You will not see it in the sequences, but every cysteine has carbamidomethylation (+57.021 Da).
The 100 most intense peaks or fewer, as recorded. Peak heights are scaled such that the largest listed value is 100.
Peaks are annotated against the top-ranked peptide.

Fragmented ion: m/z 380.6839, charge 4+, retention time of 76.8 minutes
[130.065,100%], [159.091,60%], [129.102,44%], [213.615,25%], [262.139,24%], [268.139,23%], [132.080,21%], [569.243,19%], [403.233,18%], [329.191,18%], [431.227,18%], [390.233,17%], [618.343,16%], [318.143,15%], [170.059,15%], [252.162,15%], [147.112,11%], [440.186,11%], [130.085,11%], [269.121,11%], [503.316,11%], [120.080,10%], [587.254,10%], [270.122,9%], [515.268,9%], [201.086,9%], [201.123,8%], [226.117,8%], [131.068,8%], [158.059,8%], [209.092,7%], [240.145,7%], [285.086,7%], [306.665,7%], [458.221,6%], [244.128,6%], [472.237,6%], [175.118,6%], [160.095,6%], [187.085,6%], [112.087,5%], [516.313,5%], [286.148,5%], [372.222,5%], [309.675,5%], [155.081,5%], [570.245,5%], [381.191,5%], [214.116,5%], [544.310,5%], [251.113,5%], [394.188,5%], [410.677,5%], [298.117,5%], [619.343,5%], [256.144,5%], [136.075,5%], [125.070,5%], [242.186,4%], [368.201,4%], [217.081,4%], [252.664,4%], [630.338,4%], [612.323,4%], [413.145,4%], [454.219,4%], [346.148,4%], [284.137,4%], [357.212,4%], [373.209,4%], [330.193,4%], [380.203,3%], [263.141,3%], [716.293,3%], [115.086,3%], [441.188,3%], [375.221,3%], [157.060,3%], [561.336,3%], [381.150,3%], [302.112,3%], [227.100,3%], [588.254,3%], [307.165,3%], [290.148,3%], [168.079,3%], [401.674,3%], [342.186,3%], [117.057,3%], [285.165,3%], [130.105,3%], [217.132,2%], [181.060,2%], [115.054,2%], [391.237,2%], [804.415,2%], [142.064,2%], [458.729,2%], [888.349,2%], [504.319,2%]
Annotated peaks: imm W = 159.091, y1-H2O = 129.102, y2 = 262.139, b2-H2O = 268.139, b4-H2O = 569.243, y3 = 390.233, y5 = 618.343, y4++ = 252.162, y1 = 147.112, y1-NH3 = 130.085, b2-NH3 = 269.121, y4 = 503.316, b4 = 587.254, y2-H2O = 244.128, int. DLKD = 472.237, imm W isotope = 160.095, imm R-NH3 = 112.087, b2 = 286.148, y3-H2O = 372.222, y5++ = 309.675, b4-H2O isotope = 570.245, y5 isotope = 619.343, y4++ isotope = 252.664, b3-H2O = 454.219, int. DLK = 357.212, y3-NH3 = 373.209, y2 isotope = 263.141, b5 = 716.293, b4 isotope = 588.254, y1-H2O isotope = 130.105, y3 isotope = 391.237, y6 = 804.415, y4 isotope = 504.319
Candidate peptides:
1. ERWDEWDLKDK (firm, 99%)
Chemical formula: C68H98N18O22
Theoretical neutral mass: 1518.7103 Da
Error: -2.5 ppm
Bond coverage: 8 of 10
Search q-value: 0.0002

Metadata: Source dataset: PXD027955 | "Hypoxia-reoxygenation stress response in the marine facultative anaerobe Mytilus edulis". The sample material stems from Mytilus edulis. Experimental condition: material: digestive gland mitochondria; extract: phosphoprotein enrichment; treatment: normoxic control. The peptides come from proteins digested with trypsin. The spectra were recorded on Q Exactive.